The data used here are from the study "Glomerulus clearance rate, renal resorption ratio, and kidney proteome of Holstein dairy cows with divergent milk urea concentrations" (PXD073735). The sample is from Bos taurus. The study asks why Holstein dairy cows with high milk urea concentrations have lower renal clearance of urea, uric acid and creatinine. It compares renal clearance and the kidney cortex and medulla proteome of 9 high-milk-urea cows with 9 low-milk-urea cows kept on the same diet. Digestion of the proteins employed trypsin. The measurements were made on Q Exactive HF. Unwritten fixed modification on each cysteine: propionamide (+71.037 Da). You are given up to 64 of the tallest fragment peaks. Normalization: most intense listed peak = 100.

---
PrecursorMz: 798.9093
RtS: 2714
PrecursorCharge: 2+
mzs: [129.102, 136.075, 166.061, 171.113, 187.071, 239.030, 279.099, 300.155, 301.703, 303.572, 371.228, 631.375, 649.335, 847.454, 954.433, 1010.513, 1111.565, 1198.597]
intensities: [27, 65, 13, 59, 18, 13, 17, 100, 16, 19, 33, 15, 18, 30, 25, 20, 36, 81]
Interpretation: LGEVSTYTDDLQKK (confident, 99%)
PTMs: none
Molecular formula: C69H113N17O26
Theoretical neutral mass: 1595.8043 Da
Error: -0.1 ppm
Share of listed intensity explained: 78%
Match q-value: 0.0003
Source protein: Apolipoprotein A-IV (APOA4, Q32PJ2)
Taxon: Bos taurus
Measured neutral mass: 1595.804 Da
Order taken from the database: L1-G2, T8-D9, D10-K14
Peak annotations: y1-H2O = 129.10; imm. Y = 136.08; b2 = 171.11; GE internal = 187.07; b3 = 300.16; y5 = 631.38; y11 2+ = 649.34; y7 = 847.45; y8 = 1010.51; y9 = 1111.57; y10 = 1198.60